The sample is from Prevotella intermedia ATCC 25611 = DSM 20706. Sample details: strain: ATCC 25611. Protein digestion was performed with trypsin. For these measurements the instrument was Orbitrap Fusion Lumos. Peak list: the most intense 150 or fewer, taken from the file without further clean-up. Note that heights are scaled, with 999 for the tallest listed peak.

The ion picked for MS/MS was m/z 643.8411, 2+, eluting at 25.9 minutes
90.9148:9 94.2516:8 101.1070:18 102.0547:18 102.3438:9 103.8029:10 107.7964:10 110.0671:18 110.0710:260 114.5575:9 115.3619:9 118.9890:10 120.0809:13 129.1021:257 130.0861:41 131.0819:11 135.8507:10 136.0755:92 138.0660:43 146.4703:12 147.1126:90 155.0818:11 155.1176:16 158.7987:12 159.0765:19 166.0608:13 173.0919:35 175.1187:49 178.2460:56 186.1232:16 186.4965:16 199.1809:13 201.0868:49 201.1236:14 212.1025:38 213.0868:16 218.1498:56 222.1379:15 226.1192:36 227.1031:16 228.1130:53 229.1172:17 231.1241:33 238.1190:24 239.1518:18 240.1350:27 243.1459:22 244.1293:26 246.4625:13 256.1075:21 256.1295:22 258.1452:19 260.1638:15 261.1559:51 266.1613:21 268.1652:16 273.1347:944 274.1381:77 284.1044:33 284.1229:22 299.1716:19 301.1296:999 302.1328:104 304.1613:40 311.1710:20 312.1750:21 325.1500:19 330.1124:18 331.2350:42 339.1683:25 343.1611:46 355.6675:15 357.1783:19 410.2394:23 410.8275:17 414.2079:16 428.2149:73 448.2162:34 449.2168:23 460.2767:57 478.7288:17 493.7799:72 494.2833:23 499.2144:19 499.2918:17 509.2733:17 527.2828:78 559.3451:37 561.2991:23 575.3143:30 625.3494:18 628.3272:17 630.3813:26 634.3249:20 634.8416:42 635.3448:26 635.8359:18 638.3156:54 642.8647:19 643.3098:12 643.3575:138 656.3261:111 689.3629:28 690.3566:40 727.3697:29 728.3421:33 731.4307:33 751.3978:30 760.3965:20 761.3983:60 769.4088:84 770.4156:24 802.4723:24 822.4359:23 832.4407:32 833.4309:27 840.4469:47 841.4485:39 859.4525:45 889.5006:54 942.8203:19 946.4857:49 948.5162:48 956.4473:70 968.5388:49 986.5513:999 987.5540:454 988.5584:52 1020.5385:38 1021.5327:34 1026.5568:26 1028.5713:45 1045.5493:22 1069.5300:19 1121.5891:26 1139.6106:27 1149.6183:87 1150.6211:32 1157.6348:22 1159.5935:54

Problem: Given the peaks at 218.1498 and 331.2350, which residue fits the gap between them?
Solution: A difference of 113.0852 is observed; it matches leucine or isoleucine (L/I), residue mass 113.0841.

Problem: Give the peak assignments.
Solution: 147.1126 -> y1 | 218.1498 -> y2 | 331.2350 -> y3 | 460.2767 -> y4 | 559.3451 -> y5 | 630.3813 -> y6 | 731.4307 -> y7 | 802.4723 -> y8 | 889.5006 -> y9 | 986.5513 -> y10 | 493.7799 -> y10^2 | 1149.6183 -> y11 | 575.3143 -> y11^2 | 301.1296 -> b2 | 728.3421 -> b7 | 414.2079 -> b8^2 | 956.4473 -> b9 | 478.7288 -> b9^2 | 1069.5300 -> b10 | 129.1021 -> y1-H2O | 130.0861 -> y1-NH3 | 201.1236 -> y2-NH3 | 968.5388 -> y10-H2O | 355.6675 -> b7-H2O^2 | 273.1347 -> a2 | 634.8416 -> p-H2O^2 | 131.0819 -> int. SA-CO | 155.0818 -> int. AT-H2O | 159.0765 -> int. SA | 173.0919 -> int. AT | 226.1192 -> int. ATA-H2O | 229.1172 -> int. VE | 238.1190 -> int. PSA-H2O | 244.1293 -> int. ATA | 256.1295 -> int. PSA | 357.1783 -> int. PSAT | 428.2149 -> int. PSATA | 527.2828 -> int. PSATAV | 101.1070 -> immonium K | 102.0547 -> immonium E | 110.0710 -> immonium H | 136.0755 -> immonium Y | 274.1381 -> a2 M+1 | 302.1328 -> b2 M+1 | 494.2833 -> y10^2 M+1 | 635.3448 -> p-H2O^2 M+1 | 987.5540 -> y10 M+1 | 988.5584 -> y10 M+2 | 1150.6211 -> y11 M+1

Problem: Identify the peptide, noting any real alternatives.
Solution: HYPSATAVELAK
Probability: 0.99
Alternative assignments: -